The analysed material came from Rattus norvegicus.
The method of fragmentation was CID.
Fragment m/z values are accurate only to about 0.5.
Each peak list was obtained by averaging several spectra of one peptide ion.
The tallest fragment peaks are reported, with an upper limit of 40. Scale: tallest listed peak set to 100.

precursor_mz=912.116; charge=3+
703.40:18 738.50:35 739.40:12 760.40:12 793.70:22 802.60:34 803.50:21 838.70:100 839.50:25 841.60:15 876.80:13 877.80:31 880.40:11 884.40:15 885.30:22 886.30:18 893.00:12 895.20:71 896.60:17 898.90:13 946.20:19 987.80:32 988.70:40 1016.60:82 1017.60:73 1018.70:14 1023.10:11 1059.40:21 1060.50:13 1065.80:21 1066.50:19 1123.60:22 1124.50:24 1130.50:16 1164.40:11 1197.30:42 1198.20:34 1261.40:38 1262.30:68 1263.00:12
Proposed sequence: VLEFDVGWLAEPIFGSGDYPHVMR [90%]
Explained intensity: 50%
Backbone bonds with an ion: 10 of 23
Species: Rattus norvegicus
Stretches of unproven order: V1-L2, P12-R24
Ions assigned:
738.50: y13++
838.70: y15++ +AE
895.20: y16++ +L
987.80: y17++ +W
1016.60: y18++ +G
1066.50: y19++ +V
1123.60: y20++ +D
1197.30: y21++ +F
1261.40: y22++ +E
841.60: y22+++
703.40: b6
760.40: b7 +G
1059.40: b9 +WL
1130.50: b10 +A
802.60: y6 or y14++
1060.50: b9 13C